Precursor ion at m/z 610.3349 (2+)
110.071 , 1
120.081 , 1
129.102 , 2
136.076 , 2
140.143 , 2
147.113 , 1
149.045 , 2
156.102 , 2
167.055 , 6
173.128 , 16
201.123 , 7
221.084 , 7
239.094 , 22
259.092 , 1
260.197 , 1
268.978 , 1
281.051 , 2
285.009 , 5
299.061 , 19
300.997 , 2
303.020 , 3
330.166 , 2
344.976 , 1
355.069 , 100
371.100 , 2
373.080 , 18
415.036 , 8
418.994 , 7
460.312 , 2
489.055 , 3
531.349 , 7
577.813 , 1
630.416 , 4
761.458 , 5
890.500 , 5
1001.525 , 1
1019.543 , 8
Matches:
#1 ISEEMAVK(lac)LK, strong
Modified residues: lactylation on K8
Matched intensity: 20%
Bonds covered: 7 of 9
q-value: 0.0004
Source protein: Uncharacterized protein LOC113212550 (LOC113212550, A0A6J1T1G3)
Residues: 337-346
Precursor neutral mass: 1218.655 Da
What each peak is:
147.113,y1
260.197,y2
460.312,y3
630.416,y5
761.458,y6
890.500,y7
1019.543,y8
201.123,b2
330.166,b3
129.102,y1-H2O
1001.525,y8-H2O
173.128,a2

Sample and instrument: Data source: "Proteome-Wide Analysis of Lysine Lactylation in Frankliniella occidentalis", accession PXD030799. The sample comes from Frankliniella sp. BIOUG14947-G11. Recorded for this sample: material: whole insect; extract: anti-lactyllysine immunoaffinity enrichment. The peptides come from proteins digested with trypsin. The mass spectrometer used was Q Exactive HF, with HCD as the fragmentation method.